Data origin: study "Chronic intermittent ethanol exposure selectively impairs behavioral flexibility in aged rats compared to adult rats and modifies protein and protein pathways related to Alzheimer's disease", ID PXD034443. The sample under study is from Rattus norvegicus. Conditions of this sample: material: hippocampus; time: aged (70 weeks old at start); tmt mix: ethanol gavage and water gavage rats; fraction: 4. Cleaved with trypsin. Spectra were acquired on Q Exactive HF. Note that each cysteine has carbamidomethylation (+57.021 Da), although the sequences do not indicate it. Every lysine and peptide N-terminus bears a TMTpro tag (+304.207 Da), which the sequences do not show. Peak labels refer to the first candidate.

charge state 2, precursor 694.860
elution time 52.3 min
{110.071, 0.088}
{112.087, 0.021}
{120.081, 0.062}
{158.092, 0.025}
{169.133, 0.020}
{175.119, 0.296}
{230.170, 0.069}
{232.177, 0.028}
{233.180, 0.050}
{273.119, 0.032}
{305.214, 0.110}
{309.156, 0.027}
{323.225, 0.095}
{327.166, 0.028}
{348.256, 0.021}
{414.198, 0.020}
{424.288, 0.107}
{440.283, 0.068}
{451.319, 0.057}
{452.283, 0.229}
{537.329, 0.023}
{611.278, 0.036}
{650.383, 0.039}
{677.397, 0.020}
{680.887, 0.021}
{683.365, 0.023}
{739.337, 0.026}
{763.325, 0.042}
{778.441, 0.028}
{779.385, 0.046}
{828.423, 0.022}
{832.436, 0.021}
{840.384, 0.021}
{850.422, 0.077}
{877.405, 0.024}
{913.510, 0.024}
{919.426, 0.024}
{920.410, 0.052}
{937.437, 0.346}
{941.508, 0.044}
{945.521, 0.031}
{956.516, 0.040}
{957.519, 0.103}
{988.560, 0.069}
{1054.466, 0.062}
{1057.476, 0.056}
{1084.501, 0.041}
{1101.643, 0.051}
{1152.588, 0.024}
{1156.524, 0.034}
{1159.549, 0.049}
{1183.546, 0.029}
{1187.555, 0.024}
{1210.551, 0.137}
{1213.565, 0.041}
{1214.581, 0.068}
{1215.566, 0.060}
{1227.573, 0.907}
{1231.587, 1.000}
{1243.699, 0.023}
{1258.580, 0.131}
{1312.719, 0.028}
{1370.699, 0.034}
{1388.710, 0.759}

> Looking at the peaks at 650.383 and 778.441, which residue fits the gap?
gap=128.058; residue=glutamine (Q); residue mass=128.059

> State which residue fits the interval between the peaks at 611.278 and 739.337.
They sit 128.059 apart, and that matches glutamine (Q) (residue mass 128.059).

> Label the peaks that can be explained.
y1 175.119, y5 611.278, y6 739.337, y7 840.384, y8 937.437, b1 452.283, b3 650.383, b4 778.441, y1-NH3 158.092, y2-NH3 273.119, y8-H2O 919.426, y8-NH3 920.410, a1 424.288, parent 1388.710, internal PTQ-H2O 309.156, internal PTQ 327.166, internal PTQS 414.198, immonium R-NH3 112.087, immonium F 120.081, tag ion 305.214

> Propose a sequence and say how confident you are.
FPTQSSFDR
ID confidence: confident, 99%

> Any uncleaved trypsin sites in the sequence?
No missed cleavages.